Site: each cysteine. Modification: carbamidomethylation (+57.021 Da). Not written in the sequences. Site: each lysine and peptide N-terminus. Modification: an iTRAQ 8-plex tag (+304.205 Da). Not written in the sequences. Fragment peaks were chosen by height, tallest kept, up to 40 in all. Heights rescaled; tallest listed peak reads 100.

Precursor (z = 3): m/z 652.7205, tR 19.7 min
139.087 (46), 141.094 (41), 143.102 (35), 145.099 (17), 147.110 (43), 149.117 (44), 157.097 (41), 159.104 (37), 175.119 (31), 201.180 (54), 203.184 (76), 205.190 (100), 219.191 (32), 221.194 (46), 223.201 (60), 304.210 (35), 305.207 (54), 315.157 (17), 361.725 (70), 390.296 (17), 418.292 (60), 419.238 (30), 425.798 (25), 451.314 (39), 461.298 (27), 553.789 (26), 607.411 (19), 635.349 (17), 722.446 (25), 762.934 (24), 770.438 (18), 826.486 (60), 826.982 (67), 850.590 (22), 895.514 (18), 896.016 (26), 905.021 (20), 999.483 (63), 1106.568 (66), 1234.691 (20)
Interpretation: IKPGDDDRK
Estimated confidence: near certain
Other contenders: n/a
Mass error: -8.7 ppm
Matched intensity: 31%
Bonds covered: 6 of 8
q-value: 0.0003
Observed mass: 1955.140 Da
Residues the ladder does not order: P3-D5
Ion assignments:
139.087 46 ?
141.094 41 ?
143.102 35 ?
145.099 17 ?
147.110 43 ?
149.117 44 ?
157.097 41 ?
159.104 37 ?
175.119 31 ?
201.180 54 ?
203.184 76 ?
205.190 100 ?
219.191 32 ?
221.194 46 ?
223.201 60 ?
304.210 35 y2 2+
305.207 54 cleaved tag
315.157 17 ?
361.725 70 y3 2+
390.296 17 a1
418.292 60 b1
419.238 30 y4 2+
425.798 25 b2 2+
451.314 39 y1
461.298 27 ?
553.789 26 y7 2+
607.411 19 y2
635.349 17 ?
722.446 25 y3
762.934 24 ?
770.438 18 ?
826.486 60 ?
826.982 67 ?
850.590 22 b2
895.514 18 ?
896.016 26 ?
905.021 20 ?
999.483 63 ?
1106.568 66 y7
1234.691 20 ?

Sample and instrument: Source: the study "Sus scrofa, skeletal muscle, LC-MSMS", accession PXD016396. Organism: Sus scrofa domesticus. Sample conditions: run type: fraction series; strain: Duroc x Landrace x Large White crossbred; material: longissimus dorsi skeletal muscle; multiplexed diets: control (1.31% lysine), lysine deficiency (0.83% lysine), lysine rescue, pooled reference; fraction: 8. Proteins were subjected to digestion with trypsin. Instrument: Orbitrap Fusion; fragmentation: HCD.